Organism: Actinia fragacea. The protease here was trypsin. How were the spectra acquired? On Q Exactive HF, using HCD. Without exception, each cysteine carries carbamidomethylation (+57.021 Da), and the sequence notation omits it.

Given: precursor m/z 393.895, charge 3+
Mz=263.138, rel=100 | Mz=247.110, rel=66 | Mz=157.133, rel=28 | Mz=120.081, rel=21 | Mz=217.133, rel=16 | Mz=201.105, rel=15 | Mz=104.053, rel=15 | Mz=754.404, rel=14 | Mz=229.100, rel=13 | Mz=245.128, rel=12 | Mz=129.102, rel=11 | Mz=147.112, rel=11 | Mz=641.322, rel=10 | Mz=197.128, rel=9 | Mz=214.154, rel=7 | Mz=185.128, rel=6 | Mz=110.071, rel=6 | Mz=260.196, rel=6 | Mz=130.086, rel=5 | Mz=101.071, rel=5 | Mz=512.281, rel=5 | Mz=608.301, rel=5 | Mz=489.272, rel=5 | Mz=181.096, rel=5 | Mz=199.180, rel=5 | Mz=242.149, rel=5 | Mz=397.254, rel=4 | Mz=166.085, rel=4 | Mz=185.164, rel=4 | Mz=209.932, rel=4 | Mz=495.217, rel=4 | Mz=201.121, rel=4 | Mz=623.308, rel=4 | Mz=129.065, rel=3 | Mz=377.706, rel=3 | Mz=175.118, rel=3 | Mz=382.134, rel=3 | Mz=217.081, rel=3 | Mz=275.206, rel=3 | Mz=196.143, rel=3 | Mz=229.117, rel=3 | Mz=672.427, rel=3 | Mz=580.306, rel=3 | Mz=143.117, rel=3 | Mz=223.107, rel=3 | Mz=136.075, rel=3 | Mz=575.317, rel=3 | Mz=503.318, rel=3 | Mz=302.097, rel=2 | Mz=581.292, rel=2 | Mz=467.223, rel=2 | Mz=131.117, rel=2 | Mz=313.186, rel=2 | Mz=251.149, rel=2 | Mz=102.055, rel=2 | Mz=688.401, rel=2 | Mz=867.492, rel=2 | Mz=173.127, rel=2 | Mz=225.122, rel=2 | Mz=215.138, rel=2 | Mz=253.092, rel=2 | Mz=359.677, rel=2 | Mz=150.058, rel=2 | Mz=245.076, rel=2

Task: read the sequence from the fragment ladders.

From precursor m/z 393.895 and charge 3+, the neutral mass comes to 1178.663 Da.

The y ladder begins at 19.018 (water plus a proton) and is read from the C-terminus:
y1 147.112: +128.094 = K
y2 260.196: +113.084 = L/I
y3 397.254: +137.058 = H
y4 512.281: +115.027 = D
y5 641.322: +129.041 = E
y6 754.404: +113.082 = L/I
y7 867.492: +113.088 = L/I
From the last y ion to the intact peptide (MH+): 312.18 = a gap, left open

Series: b; read from: N-terminus; start: a proton (1.007):
b2 185.128: +184.121 = possibly A + L/I
b3 313.186: +128.058 = Q

Combined: [184.121]QLLEDHLK. These steps give only the mass of each gap. Read L as L or I.

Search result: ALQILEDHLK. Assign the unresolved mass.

184.121 Da is AL, whose residues add up to 184.121.
Total: 1178.666 Da calculated, 1178.663 Da from the precursor.

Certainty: 99%
Peak labels: y1 = 147.11, y2 = 260.20, y3 = 397.25, y4 = 512.28, y5 = 641.32, y6 = 754.40, y6++ = 377.71, y7 = 867.49, b2 = 185.13, b3 = 313.19, y1-H2O = 129.10, y1-NH3 = 130.09, y5-H2O = 623.31, y8-H2O++ = 489.27, a2 = 157.13, internal EDH = 382.13, internal LEDH = 495.22, immonium Q = 101.07, immonium E = 102.06, immonium H = 110.07